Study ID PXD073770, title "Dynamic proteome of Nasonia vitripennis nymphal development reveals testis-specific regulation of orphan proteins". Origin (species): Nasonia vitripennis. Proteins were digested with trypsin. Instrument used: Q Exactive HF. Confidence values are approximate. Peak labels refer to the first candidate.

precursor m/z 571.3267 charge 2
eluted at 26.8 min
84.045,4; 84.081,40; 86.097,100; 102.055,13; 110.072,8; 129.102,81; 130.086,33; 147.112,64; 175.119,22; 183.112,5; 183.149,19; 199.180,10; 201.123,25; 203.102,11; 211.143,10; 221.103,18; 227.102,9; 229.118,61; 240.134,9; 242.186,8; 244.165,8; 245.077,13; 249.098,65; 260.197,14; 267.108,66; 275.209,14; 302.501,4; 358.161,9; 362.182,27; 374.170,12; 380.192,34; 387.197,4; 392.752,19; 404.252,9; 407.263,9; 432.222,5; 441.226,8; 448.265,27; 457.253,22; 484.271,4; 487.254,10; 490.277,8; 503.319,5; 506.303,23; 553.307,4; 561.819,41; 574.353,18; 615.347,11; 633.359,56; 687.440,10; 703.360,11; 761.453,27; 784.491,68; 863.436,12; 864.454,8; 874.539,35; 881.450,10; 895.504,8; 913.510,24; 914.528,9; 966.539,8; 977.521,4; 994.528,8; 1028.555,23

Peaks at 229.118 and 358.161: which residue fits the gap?
Subtraction gives 129.043, which matches the residue mass of glutamate (E) (129.043).

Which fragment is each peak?
84.045 -> E-H2O immonium, 84.081 -> K-NH3 immonium, 86.097 -> L/I immonium, 102.055 -> E immonium, 129.102 -> y1-H2O, 130.086 -> y1-NH3, 147.112 -> y1, 201.123 -> a2, 229.118 -> b2, 275.209 -> y2, 358.161 -> b3, 392.752 -> y7++, 404.252 -> y3, 448.265 -> y8-H2O++, 503.319 -> y4, 574.353 -> y5, 687.440 -> y6, 784.491 -> y7, 977.521 -> b9-H2O, 1028.555 -> y9

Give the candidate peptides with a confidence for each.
{"IDEPIAVEKK": "almost certain, 99%"}
Another precursor seems to contribute: EHLKPEFIK, charge 2, m/z 570.82; its peaks: 260.197 -> y2, 267.108 -> b2, 380.192 -> b3, 407.263 -> y3, 633.359 -> y5, 761.453 -> y6, 874.539 -> y7, 881.450 -> b7